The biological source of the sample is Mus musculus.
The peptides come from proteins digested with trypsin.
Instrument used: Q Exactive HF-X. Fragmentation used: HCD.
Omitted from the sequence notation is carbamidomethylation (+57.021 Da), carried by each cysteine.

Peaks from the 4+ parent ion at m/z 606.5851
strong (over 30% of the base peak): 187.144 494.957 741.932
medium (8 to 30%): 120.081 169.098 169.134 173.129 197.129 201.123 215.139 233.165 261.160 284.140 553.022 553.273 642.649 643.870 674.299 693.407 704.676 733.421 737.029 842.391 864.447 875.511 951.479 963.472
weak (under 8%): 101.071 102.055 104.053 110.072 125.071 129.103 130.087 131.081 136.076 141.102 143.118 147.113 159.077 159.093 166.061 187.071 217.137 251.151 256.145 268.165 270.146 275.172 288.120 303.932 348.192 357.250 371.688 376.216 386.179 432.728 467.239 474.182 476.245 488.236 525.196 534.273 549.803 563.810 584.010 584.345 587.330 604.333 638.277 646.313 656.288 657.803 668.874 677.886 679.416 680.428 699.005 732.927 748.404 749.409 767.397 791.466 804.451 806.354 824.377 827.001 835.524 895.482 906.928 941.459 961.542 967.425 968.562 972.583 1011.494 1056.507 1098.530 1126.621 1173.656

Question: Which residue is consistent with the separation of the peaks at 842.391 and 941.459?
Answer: Difference 99.068, in line with valine (V) (residue mass 99.068).

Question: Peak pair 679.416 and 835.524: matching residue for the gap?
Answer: It works out to 156.108, which fits arginine (R) (residue mass 156.101).

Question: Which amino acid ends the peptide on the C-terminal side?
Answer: K, lysine.

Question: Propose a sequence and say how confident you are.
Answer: LSSAEGEPAVPVLSNHRPPQPLK
Certainty: secure

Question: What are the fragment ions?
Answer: 147.113 [y1], 357.250 [y3], 679.416 [y6], 835.524 [y7], 972.583 [y8], 1173.656 [y10], 587.330 [y10++], 643.870 [y11++], 693.407 [y12++], 741.932 [y13++], 494.957 [y13+++], 791.466 [y14++], 875.511 [y16++], 584.010 [y16+++], 201.123 [b2], 488.236 [b5], 674.299 [b7], 842.391 [b9], 941.459 [b10], 129.103 [y1-H2O], 130.087 [y1-NH3], 732.927 [y13-H2O++], 733.421 [y13-NH3++], 270.146 [b3-H2O], 656.288 [b7-H2O], 824.377 [b9-H2O], 864.447 [b17-NH3++], 173.129 [a2], 131.081 [SA-CO internal], 141.102 [PA-CO internal], 159.077 [SA internal], 169.098 [PA internal], 169.134 [VP-CO internal], 187.071 [EG internal], 197.129 [VP internal], 268.165 [PAV internal], 288.120 [SAE internal], 101.071 [immonium Q], 102.055 [immonium E], 110.072 [immonium H], 584.345 [y16+++ 13C]

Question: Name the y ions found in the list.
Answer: y1, y3, y6, y7, y8, y10, y11, y12, y13, y14 and y16.

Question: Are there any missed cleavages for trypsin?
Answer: No, none.

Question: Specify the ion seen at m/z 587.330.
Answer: It is y10++ at m/z 587.330: the last 10 residues (SNHRPPQPLK), charge 2+.